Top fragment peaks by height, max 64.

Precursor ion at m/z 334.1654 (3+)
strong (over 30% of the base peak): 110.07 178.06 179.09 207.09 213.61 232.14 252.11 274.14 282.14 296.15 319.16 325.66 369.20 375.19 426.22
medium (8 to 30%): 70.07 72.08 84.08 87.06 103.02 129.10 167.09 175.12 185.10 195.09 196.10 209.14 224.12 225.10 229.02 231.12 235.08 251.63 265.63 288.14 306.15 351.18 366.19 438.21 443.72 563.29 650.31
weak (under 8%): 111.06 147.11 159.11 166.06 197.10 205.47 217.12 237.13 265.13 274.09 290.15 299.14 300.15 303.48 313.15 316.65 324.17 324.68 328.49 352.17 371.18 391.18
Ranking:
- (+57.02)-GHVSHGHGR (prob. 0.70)
- GH(+57.02)VSHGHGR (prob. 0.15)
The peaks do not settle the modification site.
From protein: Large ribosomal subunit protein uL15 (RPL27A, P46776); Taxon: Homo sapiens
Peak labels (first sequence):
- 296.15: y8^3
- 110.07: Imm-H
- 426.22: y4
- 282.14: y5^2
- 375.19: y7^2
- 325.66: y6^2
- 252.11: b2
- 213.61: y4^2
- 232.14: y2
- 369.20: y3
- 207.09: internal-SH-18
- 195.09: internal-HG
- 185.10: y3^2
- 87.06: a1
- 650.31: y6
- 167.09: internal-HG-28
- 175.12: y1
- 443.72: y8^2
- 288.14: b5^2
- 366.19: y7-18^2
- 225.10: internal-SH
- 209.14: internal-HV-28
- 563.29: y5
- 72.08: Imm-V
- 224.12: a2
- 438.21: b4
- 351.18: b3
- 306.15: internal-HVS-18
- 237.13: internal-HV
- 316.65: b6^2
- 328.49: precursor-17^3
- 197.10: internal-SH-28
- 324.17: internal-HVS

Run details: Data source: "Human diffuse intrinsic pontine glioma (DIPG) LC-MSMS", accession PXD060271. Sample origin: Homo sapiens. Proteolysis: trypsin. Acquisition details: instrument Q Exactive HF, fragmentation HCD.